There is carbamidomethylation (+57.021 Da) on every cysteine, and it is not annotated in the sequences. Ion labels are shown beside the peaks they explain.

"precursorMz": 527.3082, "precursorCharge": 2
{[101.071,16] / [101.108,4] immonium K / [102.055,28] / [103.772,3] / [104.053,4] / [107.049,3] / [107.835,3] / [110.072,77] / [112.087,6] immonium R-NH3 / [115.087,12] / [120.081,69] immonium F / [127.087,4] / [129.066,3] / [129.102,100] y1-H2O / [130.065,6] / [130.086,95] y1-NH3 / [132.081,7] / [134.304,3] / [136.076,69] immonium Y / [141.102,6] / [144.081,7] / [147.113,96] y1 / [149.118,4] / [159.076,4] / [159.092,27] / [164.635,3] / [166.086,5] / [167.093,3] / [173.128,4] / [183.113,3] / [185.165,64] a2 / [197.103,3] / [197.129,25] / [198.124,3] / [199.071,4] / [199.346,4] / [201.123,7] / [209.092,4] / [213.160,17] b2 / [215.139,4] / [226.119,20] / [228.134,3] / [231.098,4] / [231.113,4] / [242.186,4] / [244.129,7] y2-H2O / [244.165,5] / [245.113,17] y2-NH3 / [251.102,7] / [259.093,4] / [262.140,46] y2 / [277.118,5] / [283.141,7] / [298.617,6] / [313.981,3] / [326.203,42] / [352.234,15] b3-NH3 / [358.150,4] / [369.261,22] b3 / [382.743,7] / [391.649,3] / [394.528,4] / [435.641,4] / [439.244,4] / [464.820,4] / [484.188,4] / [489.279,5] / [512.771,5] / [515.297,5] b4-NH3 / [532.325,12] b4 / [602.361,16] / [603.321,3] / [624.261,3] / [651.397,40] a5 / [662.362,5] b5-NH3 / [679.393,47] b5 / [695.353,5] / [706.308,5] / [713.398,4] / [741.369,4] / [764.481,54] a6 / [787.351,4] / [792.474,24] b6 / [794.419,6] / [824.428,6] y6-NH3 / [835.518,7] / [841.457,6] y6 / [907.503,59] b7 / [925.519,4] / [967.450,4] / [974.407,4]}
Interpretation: LVRYFLDK, 99%
Mods: none | Elemental formula: C51H80N12O12 | Theoretical neutral mass: 1052.6019 Da | Precursor error: -0.0 ppm | Share of listed intensity explained: 63% | Measured neutral mass: 1052.602 Da | Order taken from the database: L1-V2

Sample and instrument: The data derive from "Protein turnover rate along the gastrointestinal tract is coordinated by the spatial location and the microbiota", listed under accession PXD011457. Species of origin: Mus musculus. Experimental condition: fraction: SAX fraction pH 3. Proteolysis was carried out with trypsin. Ions fragmented via HCD.